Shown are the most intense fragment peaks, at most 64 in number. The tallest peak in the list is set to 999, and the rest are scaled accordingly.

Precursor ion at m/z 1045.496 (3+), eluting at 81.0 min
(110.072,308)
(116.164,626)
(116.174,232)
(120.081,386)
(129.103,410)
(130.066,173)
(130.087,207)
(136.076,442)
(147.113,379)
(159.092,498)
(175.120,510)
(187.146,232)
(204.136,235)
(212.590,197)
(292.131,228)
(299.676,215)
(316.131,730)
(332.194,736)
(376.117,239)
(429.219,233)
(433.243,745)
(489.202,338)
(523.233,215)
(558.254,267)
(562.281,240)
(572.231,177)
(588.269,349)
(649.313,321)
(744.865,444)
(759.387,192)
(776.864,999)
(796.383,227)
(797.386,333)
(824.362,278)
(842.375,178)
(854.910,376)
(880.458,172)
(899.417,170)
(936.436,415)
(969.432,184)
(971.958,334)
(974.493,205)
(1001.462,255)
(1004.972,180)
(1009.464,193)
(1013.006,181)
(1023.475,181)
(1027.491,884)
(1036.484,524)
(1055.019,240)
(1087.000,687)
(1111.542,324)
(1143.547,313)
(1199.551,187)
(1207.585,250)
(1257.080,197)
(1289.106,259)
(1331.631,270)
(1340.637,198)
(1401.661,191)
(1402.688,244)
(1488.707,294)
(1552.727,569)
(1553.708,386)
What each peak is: 175.120 -> y1 +R; 1111.542 -> y9; 1340.637 -> y12 +ASA; 1552.727 -> y14 +PD; 776.864 -> y14++; 854.910 -> y16++ +GV; 936.436 -> y17++ +Y; 971.958 -> y18++ +A; 1036.484 -> y19++ +E; 1087.000 -> y20++ +T; 1143.547 -> y21++ +L; 1207.585 -> y22++ +Q; 1289.106 -> y23++ +Y; 316.131 -> b2 +WE; 429.219 -> b3 +L; 558.254 -> b4 +E; 744.865 -> y14-CH4SO++; 1027.491 -> y19-H2O++; 1401.661 -> y25-NH3++; 292.131 -> YQ internal; 110.072 -> imm(H); 136.076 -> imm(Y); 159.092 -> imm(W)
Call: WELEYQLTEAYGVPDASAHSM[+15.9949]HTVLDR
Confidence: near certain
Lower-ranked matches: nothing close
Elemental formula: C138H204N36O46S | Monoisotopic mass: 3133.4451 Da | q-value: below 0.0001 | Source protein: Acid sphingomyelinase-like phosphodiesterase 3b (SMPDL3B, Q92485) | Location: 355-381 | Organism: Homo sapiens | Precursor neutral mass: 3133.466 Da | Order not fixed by the main ion series: W1-E2, G12-V13, P14-D15, A16-A18, H19-D26

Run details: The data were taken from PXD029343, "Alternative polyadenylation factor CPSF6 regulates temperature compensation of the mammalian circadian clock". The specimen is from Homo sapiens. Experimental condition: strain: U-2 OS; material: cells. The sample was digested using trypsin. Peptides were fragmented with HCD and the spectra were recorded on Q Exactive HF.